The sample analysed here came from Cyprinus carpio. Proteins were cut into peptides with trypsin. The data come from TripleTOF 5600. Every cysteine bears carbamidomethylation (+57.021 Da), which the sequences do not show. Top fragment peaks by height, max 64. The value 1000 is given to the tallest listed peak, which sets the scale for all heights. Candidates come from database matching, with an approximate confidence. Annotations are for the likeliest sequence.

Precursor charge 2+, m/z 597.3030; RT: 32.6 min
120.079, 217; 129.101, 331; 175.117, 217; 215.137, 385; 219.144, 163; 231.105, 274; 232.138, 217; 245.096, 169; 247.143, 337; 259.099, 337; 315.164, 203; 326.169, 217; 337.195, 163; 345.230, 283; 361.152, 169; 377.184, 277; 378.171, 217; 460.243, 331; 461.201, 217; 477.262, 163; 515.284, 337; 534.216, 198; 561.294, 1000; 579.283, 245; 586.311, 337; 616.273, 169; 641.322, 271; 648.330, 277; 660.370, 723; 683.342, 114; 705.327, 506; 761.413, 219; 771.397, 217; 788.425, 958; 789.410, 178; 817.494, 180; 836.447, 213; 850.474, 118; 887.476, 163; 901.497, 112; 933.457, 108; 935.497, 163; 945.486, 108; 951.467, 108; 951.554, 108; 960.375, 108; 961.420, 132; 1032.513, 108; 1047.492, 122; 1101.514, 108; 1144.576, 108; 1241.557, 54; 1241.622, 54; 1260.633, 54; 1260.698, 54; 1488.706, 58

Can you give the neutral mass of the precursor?
Multiplying (m/z − 1.00728) by 2 gives a neutral mass of 1192.591 Da.

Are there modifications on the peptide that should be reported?
The answer is no.

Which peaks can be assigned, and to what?
120.079	imm. F
175.117	y_1
231.105	a_3
232.138	y_2
259.099	b_3
345.230	y_3
460.243	y_4
534.216	b_5
561.294	y_5
616.273	b_6-17
660.370	y_6
771.397	y_7-17
788.425	y_7
935.497	y_8
1032.513	y_9-17

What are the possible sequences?
SGNFQVTDLGR
Est. probability: 0.90